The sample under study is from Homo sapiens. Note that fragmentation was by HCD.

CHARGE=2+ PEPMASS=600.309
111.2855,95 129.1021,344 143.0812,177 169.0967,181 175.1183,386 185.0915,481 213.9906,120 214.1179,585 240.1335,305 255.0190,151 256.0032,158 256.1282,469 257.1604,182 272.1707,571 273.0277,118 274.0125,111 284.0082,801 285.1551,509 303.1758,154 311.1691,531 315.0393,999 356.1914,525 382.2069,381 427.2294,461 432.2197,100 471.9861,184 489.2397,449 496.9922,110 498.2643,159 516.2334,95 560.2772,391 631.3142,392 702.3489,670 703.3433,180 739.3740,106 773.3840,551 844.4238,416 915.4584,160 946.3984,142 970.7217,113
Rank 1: AAAAAAAAAAGEGAR, 0.99
PTMs: none
Theoretical neutral mass: 1198.6054 Da
Protein's organism: Homo sapiens
Neutral mass: 1198.603 Da
Annotated peaks:
111.2855,95(unknown) 129.1021,344(unknown) 143.0812,177(b2) 169.0967,181(unknown) 175.1183,386(y1) 185.0915,481(unknown) 213.9906,120(unknown) 214.1179,585(b3) 240.1335,305(unknown) 255.0190,151(unknown) 256.0032,158(unknown) 256.1282,469(unknown) 257.1604,182(a4) 272.1707,571(unknown) 273.0277,118(unknown) 274.0125,111(unknown) 284.0082,801(unknown) 285.1551,509(b4) 303.1758,154(y3) 311.1691,531(unknown) 315.0393,999(unknown) 356.1914,525(b5) 382.2069,381(unknown) 427.2294,461(b6) 432.2197,100(y4) 471.9861,184(unknown) 489.2397,449(y5) 496.9922,110(unknown) 498.2643,159(b7) 516.2334,95(unknown) 560.2772,391(y6) 631.3142,392(y7) 702.3489,670(y8) 703.3433,180(unknown) 739.3740,106(unknown) 773.3840,551(y9) 844.4238,416(y10) 915.4584,160(y11) 946.3984,142(unknown) 970.7217,113(unknown)